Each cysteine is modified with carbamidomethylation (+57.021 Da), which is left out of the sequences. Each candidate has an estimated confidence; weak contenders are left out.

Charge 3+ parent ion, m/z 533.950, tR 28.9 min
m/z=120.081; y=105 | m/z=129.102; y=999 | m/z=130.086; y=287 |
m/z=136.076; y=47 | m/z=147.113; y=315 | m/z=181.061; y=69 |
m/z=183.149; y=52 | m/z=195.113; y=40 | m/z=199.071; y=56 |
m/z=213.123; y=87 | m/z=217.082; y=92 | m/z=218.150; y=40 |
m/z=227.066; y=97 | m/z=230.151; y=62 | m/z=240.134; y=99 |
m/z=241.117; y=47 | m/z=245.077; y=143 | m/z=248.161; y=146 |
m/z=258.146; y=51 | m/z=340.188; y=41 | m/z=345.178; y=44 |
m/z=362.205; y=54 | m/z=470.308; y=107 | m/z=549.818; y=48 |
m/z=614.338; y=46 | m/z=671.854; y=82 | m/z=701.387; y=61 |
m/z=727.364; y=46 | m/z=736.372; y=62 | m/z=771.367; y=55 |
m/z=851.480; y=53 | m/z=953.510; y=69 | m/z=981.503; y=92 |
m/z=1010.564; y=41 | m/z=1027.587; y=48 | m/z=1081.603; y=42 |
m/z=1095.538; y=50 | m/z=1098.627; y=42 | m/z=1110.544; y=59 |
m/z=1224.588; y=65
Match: KEDEAGLRPIENTK
Match confidence: near certain, 99%
Competing matches: none
Modified residues: none
Chemical formula: C67H114N20O25
Intensity explained: 74%
Cleavages seen: 9 of 13
Organism: Treponema denticola
Ion assignments:
y1-18 129.10
y1-17 130.09
y1 147.11
internal-ED-28 217.08
internal-ED-18 227.07
a2 230.15
b2-18 240.13
b2-17 241.12
internal-ED 245.08
y2 248.16
b2 258.15
internal-PIE 340.19
a3 345.18
y3 362.21
y10(2+) 549.82
y11(2+) 614.34
y12(2+) 671.85
y6 701.39
b13(2+) 727.36
y13(2+) 736.37
y9-17 1010.56
y9 1027.59
y10-17 1081.60
y10 1098.63

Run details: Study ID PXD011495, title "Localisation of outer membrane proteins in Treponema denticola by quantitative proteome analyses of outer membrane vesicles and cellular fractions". This one is from Treponema denticola ATCC 35405. Peptides were produced with trypsin as the protease. The peptide ions were fragmented by HCD; the mass spectrometer was Q Exactive.